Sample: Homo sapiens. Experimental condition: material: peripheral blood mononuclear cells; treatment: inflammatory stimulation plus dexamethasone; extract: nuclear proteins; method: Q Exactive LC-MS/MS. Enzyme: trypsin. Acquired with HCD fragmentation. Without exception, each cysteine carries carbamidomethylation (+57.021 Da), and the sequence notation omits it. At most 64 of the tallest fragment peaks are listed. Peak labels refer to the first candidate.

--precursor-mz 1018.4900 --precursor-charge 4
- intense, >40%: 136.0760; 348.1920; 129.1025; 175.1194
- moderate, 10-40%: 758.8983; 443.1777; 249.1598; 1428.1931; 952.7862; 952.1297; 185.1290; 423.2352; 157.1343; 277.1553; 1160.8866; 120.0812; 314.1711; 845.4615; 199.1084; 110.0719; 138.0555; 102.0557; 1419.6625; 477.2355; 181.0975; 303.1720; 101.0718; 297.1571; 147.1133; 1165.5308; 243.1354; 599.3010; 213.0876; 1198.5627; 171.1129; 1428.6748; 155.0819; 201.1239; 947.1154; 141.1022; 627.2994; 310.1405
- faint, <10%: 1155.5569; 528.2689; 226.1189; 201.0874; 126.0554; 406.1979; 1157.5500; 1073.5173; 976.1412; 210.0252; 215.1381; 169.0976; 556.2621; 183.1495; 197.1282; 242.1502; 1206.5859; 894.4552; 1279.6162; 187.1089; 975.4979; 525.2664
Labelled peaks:
175.1194 → y1 +R
845.4615 → y7
423.2352 → y7^2
758.8983 → y13^2
1279.6162 → y23^2
1428.1931 → y26^2 +PAQ[+0.9840]
976.1412 → y27^3 +A
185.1290 → b2 +AL
348.1920 → b3 +Y
1206.5859 → y22-NH3^2
1419.6625 → y26-NH3^2
157.1343 → a2
406.1979 → int. YLE
443.1777 → int. PTED
556.2621 → int. PTEDL
627.2994 → int. PTEDLA
101.0718 → immonium Q
102.0557 → immonium E
136.0760 → immonium Y
Top candidate: ALYLEPTEDLAPAQ[+0.9840]EVGEAPSQEDERSALDVASEQRR, 0.75; or ALYLEPTEDLAPAQEVGEAPSQ[+0.9840]EDERSALDVASEQRR, 0.10; or ALYLEPTEDLAPAQEVGEAPSQEDERSALDVASEQRR isolated at M+1, 0.05
From protein: Myotubularin-related protein 5 (SBF1, O95248); Observed mass: 4069.931 Da